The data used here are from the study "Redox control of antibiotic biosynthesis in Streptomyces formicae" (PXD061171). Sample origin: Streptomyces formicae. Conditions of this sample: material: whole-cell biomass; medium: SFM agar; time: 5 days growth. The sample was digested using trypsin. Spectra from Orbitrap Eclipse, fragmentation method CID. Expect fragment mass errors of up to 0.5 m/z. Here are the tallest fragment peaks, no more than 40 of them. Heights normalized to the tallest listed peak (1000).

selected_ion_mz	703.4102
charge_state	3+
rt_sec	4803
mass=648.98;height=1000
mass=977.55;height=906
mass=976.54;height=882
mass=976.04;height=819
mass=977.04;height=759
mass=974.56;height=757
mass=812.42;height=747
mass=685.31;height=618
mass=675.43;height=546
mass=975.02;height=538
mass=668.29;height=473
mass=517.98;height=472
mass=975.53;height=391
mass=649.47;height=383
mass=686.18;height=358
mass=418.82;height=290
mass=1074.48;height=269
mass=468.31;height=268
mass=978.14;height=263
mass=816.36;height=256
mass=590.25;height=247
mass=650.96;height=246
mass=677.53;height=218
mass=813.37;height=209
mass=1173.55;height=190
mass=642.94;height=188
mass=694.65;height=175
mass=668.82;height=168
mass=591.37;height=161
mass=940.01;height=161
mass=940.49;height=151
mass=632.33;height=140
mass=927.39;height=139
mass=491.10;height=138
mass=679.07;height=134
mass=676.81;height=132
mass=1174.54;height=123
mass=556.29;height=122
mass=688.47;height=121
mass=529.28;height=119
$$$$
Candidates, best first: {"[TMTpro]-K[TMTpro]VVVFDYGFGNVR": 0.99}
Formula: C87[13C]14H156N20[15N]4O24
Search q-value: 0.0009
What each peak is: 418.82 b2++ | 468.31 b3++ | 517.98 b4++ | 632.33 y6-NH3+ | 648.98 b6++ | 677.53 y12-H2O++ | 812.42 y7+ | 813.37 y7+ 13C | 927.39 y8+ | 1074.48 y9+ | 1173.55 y10+ | 1174.54 y10+ 13C